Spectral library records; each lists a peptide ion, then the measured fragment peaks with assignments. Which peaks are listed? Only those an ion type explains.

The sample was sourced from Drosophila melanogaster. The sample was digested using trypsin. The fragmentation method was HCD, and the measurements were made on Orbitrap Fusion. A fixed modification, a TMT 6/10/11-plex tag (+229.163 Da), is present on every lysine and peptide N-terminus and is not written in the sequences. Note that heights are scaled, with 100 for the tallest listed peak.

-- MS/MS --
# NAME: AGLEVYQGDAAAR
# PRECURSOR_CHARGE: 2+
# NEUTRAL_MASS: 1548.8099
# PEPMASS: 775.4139
#mz|I [%]|assignment
136.0758|13|Imm-Y
158.0925|9|y(1)-NH3+
175.1191|34|y(1)+
229.1295|13|y(2)-NH3+
230.1702|49|intact tag
246.1560|4|y(2)+
273.2123|17|a(1)+
292.1291|7|int YQ
300.1554|3|int GLE
300.1665|6|y(3)-NH3+
301.1142|6|int QGD
301.2072|22|b(1)+
317.1930|5|y(3)+
330.2338|3|a(2)+
358.2287|21|b(2)+
371.2037|4|y(4)-NH3+
388.2301|100|y(4)+
443.3179|15|a(3)+
464.1775|6|int YQGD
471.3128|20|b(3)+
486.2308|3|y(5)-NH3+
503.2572|3|y(5)+
560.2787|8|y(6)+
572.3609|11|a(4)+
600.3557|63|b(4)+
671.3103|3|y(7)-NH3+
671.4293|10|a(5)+
688.3375|7|y(7)+
699.4241|60|b(5)+
766.4072|6|prec-H2O++
834.4927|6|a(6)+
851.4012|18|y(8)+
862.4875|27|b(6)+
950.4695|22|y(9)+
962.5509|3|a(7)+
990.5463|10|b(7)+
1047.5690|3|b(8)+
1079.5121|14|y(10)+
1162.5945|28|b(9)+
1192.5961|5|y(11)+
1233.6333|6|b(10)+
1249.6177|21|y(12)+
1304.6699|4|b(11)+
Match probability: 0.99

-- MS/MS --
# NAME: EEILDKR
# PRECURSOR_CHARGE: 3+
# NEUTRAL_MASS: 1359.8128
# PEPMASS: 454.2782
#mz|I [%]|assignment
158.0930|3|y(1)-NH3+
175.1196|14|y(1)+
230.1709|26|intact tag
258.1797|3|y(2)-NH3++
266.6926|100|y(2)++
315.6933|1|y(3)-NH3++
324.2069|2|y(3)++
331.2193|3|a(1)+
359.2144|8|b(1)+
437.2917|3|y(5)++
460.2627|5|a(2)+
473.2946|1|int DK
488.2578|23|b(2)+
501.8137|2|y(6)++
515.3531|2|y(2)-NH3+
532.3798|2|y(2)+
573.3477|3|a(3)+
601.3431|10|b(3)+
630.3809|3|y(3)-NH3+
714.4277|3|b(4)+
743.4661|1|y(4)-NH3+
829.4557|14|b(5)+
Match probability: 0.99

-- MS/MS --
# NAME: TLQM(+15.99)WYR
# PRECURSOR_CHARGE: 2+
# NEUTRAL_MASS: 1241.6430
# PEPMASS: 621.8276
#mz|I [%]|assignment
136.0758|7|Imm-Y
158.0926|3|y(1)-NH3+
159.0919|10|Imm-W
175.1191|13|y(1)+
230.1703|10|intact tag
303.2230|3|a(1)+
321.1558|7|y(2)-NH3+
331.2180|7|b(1)+
338.1824|3|y(2)+
416.3074|2|a(2)+
444.3023|8|b(2)+
507.2355|5|y(3)-NH3+
524.2621|4|y(3)+
544.3663|6|a(3)+
572.3613|17|b(3)+
589.8301|100|prec-CH4SO++
607.2993|3|y(4)-CH4SO+
655.3985|15|b(4)-CH4SO+
719.3970|4|b(4)+
735.3585|3|y(5)-CH4SO+
841.4785|6|b(5)-CH4SO+
848.4429|5|y(6)-CH4SO+
905.4747|1|b(5)+
1004.5423|1|b(6)-CH4SO+
Match probability: 0.99

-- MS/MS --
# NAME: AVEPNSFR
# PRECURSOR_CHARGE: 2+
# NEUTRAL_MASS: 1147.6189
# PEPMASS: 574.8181
#mz|I [%]|assignment
120.0809|13|Imm-F
158.0924|11|y(1)-NH3+
175.1189|35|y(1)+
230.1701|100|intact tag
273.2122|12|a(1)+
299.1346|6|int PNS
301.2070|23|b(1)+
305.1604|6|y(2)-NH3+
322.1871|4|y(2)+
372.2802|7|a(2)+
400.2753|18|b(2)+
501.3231|8|a(3)+
506.2352|4|y(4)-NH3+
529.3179|61|b(3)+
603.2881|12|y(5)-NH3+
620.3148|49|y(5)+
626.3702|5|b(4)+
740.4134|14|b(5)+
749.3578|5|y(6)+
799.4506|6|a(6)+
809.4357|7|b(6)-H2O+
827.4466|10|b(6)+
848.4256|13|y(7)+
Match probability: 0.99

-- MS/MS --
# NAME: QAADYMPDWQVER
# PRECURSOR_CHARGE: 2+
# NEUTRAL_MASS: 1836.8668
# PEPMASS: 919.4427
#mz|I [%]|assignment
136.0757|3|Imm-Y
158.0923|4|y(1)-NH3+
159.0916|15|Imm-W
175.1189|29|y(1)+
213.0868|8|int PD
230.1700|65|intact tag
287.1347|4|y(2)-NH3+
304.1611|5|y(2)+
315.1448|8|int WQ
330.2334|23|a(1)+
358.2282|39|b(1)+
386.2029|4|y(3)-NH3+
399.1658|8|int PDW
401.2701|6|a(2)+
403.2294|4|y(3)+
429.2653|23|b(2)+
472.3087|3|a(3)+
500.3024|10|b(3)+
527.2242|14|int PDWQ
531.2881|4|y(4)+
598.3011|4|b(4)-NH3+
615.3294|63|b(4)+
626.2925|6|int PDWQV
700.3406|3|y(5)-NH3+
717.3671|100|y(5)+
750.3975|6|a(5)+
755.3358|3|int PDWQVE
778.3927|38|b(5)+
832.3953|3|y(6)+
881.4390|5|a(6)+
909.4334|38|b(6)+
912.4203|6|y(7)-NH3+
929.4471|19|y(7)+
1060.4866|8|y(8)+
1121.5122|24|b(8)+
1223.5498|37|y(9)+
1338.5779|7|y(10)+
1409.6132|8|y(11)+
1480.6495|14|y(12)+
Match probability: 0.99